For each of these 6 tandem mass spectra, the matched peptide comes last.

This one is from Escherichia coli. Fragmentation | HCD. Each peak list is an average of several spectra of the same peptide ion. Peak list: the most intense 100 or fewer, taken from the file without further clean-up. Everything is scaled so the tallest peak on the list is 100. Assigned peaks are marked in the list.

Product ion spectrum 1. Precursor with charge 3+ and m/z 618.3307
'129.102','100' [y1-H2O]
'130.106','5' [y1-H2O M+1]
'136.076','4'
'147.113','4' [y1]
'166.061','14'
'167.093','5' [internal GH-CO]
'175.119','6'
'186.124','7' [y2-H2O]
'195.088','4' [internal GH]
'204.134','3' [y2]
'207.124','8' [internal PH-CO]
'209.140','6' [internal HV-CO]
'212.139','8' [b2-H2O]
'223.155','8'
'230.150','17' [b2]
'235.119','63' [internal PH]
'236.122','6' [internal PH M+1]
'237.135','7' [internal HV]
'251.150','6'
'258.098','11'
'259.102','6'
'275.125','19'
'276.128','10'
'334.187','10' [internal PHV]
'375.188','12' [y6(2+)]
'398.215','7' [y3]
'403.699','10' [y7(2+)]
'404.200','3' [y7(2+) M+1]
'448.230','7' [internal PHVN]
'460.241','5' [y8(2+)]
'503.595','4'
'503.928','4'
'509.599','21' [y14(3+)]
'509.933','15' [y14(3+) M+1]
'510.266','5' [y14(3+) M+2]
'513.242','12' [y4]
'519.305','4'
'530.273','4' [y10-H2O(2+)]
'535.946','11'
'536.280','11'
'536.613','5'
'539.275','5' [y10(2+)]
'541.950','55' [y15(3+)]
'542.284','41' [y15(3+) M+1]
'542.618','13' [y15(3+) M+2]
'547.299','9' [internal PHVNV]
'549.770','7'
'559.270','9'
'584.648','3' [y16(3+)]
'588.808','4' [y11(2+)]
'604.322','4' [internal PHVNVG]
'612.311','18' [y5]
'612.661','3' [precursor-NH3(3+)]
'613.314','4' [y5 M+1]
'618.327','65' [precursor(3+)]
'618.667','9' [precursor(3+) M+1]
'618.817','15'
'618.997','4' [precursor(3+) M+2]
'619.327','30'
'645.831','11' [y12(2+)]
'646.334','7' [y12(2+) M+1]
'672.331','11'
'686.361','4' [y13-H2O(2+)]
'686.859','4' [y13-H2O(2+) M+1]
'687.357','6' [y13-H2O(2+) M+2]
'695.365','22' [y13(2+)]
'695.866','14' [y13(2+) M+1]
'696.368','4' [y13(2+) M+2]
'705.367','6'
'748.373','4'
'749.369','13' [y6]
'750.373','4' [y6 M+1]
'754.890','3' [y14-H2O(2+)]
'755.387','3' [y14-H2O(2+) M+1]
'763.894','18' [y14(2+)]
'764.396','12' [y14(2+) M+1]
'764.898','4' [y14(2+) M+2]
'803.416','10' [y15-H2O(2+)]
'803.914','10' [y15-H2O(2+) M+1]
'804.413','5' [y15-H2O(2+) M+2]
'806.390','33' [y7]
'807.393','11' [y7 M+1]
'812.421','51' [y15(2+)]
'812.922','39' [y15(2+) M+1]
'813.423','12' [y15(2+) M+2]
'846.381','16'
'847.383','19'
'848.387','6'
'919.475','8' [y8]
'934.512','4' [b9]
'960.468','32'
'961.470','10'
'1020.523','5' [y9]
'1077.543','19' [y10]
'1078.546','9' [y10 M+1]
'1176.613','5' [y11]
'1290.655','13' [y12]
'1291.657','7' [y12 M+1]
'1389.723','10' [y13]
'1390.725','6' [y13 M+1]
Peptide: TKPHVNVGTIGHVDH[+57.0215]GK
Confidence: secure, 98%
Calculated monoisotopic mass: 1851.9704 Da | Residues whose order the peaks leave open: none

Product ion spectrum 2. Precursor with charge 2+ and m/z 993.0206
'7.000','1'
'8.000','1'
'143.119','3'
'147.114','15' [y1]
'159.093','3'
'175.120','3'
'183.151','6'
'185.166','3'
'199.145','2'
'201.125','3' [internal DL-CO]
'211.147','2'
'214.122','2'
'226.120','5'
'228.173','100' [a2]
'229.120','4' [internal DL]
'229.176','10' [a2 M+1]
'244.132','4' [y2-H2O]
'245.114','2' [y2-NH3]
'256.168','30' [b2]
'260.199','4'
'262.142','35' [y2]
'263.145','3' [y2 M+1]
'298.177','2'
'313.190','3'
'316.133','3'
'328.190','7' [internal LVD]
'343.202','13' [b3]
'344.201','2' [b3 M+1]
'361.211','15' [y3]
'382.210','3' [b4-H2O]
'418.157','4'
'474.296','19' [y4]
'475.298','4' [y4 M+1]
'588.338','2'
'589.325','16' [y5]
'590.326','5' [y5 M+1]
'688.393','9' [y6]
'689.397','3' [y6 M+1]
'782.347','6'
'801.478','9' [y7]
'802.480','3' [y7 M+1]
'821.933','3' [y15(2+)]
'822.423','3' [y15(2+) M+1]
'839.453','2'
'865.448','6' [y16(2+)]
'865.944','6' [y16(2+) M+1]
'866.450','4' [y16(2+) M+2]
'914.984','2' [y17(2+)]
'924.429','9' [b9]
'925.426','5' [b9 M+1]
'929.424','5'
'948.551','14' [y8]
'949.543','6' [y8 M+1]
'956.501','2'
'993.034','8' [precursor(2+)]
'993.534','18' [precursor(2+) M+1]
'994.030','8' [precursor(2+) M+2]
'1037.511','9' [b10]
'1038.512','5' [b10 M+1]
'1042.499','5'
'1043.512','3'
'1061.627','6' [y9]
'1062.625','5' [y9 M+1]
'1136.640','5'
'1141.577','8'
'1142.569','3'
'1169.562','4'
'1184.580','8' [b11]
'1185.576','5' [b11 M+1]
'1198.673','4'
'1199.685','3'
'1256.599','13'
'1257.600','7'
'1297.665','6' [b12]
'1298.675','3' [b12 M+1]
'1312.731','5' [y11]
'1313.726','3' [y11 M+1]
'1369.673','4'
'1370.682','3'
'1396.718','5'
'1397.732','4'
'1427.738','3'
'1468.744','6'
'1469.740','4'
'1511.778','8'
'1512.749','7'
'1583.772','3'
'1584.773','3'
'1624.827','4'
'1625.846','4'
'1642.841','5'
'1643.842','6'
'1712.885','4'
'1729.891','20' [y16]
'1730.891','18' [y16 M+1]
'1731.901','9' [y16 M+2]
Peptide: [+57.0215]-VVSGGTDNHLFLVDLVDK
Confidence: secure, 99%
Calculated monoisotopic mass: 1984.0266 Da | Residues whose order the peaks leave open: G4-D7, N8-H9

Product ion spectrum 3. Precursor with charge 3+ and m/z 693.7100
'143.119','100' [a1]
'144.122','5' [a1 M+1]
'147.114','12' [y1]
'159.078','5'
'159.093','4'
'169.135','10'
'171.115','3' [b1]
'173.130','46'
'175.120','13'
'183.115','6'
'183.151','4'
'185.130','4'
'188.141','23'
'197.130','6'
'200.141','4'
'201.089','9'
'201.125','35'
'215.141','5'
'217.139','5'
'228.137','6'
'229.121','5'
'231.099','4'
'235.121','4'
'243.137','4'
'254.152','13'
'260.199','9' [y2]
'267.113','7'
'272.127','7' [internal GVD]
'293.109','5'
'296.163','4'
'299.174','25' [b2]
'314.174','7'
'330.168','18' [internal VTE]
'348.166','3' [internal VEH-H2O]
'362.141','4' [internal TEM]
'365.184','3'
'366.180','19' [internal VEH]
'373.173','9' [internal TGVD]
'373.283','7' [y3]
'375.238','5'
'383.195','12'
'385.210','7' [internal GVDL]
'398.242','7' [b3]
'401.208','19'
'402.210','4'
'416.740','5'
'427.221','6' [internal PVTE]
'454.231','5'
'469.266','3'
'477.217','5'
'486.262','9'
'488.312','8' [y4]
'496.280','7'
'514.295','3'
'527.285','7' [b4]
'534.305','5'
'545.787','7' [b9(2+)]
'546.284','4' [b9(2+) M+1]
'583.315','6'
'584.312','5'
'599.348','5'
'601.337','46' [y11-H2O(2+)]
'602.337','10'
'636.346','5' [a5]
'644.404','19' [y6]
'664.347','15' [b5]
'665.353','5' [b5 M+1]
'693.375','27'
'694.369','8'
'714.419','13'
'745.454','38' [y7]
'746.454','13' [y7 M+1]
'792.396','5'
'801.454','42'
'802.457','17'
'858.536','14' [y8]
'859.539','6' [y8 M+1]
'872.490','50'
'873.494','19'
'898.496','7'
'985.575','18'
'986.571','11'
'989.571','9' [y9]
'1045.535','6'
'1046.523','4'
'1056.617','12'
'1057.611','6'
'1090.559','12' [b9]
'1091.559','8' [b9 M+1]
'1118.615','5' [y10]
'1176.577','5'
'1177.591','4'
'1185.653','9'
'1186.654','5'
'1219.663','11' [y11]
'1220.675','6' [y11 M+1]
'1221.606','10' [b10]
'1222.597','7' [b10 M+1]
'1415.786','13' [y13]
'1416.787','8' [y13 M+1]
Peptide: [+57.0215]-IQVEHPVTEMITGVDLIK
Confidence: secure, 99%
Calculated monoisotopic mass: 2078.1082 Da | Residues whose order the peaks leave open: P6-V7, G13-V14

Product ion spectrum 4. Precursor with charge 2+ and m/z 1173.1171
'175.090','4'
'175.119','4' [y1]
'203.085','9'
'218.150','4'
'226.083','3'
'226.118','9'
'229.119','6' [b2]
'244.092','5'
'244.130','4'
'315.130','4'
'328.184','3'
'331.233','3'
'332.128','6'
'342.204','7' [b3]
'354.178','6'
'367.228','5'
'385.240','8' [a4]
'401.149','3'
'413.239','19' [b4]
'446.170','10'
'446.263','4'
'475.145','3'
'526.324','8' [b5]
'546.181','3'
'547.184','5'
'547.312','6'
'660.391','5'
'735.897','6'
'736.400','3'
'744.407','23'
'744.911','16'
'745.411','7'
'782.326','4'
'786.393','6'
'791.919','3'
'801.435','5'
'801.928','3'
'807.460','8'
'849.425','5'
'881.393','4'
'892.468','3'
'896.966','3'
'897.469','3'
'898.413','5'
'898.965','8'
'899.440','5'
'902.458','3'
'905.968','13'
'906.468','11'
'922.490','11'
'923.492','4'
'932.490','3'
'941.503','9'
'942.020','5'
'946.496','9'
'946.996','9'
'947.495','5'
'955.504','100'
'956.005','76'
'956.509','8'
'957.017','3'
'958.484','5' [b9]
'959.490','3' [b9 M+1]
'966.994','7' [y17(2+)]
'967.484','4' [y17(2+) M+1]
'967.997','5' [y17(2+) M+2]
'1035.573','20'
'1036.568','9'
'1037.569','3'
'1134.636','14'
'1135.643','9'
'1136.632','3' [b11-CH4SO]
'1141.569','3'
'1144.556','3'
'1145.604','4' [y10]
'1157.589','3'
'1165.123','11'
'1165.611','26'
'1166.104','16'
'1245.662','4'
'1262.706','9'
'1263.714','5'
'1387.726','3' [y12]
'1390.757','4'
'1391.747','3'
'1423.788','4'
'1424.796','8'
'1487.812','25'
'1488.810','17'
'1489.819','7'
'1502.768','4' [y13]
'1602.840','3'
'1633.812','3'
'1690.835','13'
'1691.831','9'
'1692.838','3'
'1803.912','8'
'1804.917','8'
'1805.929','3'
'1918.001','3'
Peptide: DIIAILGM[+15.9949]DELSEEDKLVVAR
Confidence: probable, 90%
Calculated monoisotopic mass: 2344.2196 Da | Residues whose order the peaks leave open: D1-I2, L6-M8, E10-L11, S12-A20

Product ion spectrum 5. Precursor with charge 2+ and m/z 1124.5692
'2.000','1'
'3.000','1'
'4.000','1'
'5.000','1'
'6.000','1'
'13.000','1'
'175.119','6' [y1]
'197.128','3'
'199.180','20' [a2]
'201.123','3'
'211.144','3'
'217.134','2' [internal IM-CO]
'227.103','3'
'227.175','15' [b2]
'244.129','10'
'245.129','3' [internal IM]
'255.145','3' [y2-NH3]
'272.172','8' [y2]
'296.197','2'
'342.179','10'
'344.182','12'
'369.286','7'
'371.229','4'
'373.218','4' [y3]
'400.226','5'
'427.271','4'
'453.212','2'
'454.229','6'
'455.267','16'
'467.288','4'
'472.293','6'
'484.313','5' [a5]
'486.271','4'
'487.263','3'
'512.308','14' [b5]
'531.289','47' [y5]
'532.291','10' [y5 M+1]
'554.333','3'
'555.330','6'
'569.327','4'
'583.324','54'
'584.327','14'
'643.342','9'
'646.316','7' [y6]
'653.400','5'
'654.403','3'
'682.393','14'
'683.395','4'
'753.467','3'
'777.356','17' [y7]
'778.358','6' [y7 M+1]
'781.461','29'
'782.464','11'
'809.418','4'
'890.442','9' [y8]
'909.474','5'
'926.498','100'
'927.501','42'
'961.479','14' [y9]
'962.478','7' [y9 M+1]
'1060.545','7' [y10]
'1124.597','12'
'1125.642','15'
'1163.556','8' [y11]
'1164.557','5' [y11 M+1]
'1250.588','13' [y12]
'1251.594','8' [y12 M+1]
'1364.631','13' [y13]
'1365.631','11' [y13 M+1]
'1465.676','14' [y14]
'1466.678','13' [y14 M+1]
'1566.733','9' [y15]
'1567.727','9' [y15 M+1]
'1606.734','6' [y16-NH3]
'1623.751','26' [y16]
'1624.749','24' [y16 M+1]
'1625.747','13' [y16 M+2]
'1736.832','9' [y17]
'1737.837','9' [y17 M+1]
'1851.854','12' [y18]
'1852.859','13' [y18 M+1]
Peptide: IIGIDLGTTNSCVAIMDGTTPR
Confidence: secure, 99%
Calculated monoisotopic mass: 2247.1239 Da | Residues whose order the peaks leave open: G3-I4, G18-T19

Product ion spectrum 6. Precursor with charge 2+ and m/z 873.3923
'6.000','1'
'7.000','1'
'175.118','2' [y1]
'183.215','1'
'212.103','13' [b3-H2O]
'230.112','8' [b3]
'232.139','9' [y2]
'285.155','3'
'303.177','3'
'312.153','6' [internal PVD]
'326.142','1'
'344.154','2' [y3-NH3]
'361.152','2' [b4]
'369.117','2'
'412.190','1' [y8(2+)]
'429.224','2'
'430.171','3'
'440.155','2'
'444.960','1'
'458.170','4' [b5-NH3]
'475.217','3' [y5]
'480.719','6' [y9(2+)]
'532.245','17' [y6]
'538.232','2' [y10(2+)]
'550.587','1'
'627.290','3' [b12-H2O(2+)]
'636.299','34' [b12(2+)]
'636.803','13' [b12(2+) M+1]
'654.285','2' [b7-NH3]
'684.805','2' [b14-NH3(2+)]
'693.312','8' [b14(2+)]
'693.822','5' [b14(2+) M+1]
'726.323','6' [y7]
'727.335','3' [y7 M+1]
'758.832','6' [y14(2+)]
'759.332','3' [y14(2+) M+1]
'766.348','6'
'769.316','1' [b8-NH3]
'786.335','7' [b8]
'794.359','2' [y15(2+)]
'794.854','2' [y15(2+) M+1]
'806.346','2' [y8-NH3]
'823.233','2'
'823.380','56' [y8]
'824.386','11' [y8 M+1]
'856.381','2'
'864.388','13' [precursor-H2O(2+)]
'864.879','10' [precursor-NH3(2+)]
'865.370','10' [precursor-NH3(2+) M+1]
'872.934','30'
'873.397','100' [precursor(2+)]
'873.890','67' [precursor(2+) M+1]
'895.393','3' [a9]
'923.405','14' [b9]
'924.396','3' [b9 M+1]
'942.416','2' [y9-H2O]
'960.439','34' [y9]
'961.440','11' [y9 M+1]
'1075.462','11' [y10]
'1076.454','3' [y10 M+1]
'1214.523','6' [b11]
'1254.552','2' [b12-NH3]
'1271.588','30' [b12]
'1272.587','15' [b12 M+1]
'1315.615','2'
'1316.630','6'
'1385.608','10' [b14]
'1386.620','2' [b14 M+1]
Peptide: GTAMNPVDHPH[+57.0215]GGGEGR
Confidence: secure, 98%
Calculated monoisotopic mass: 1744.7700 Da | Residues whose order the peaks leave open: G1-T2, N5-V7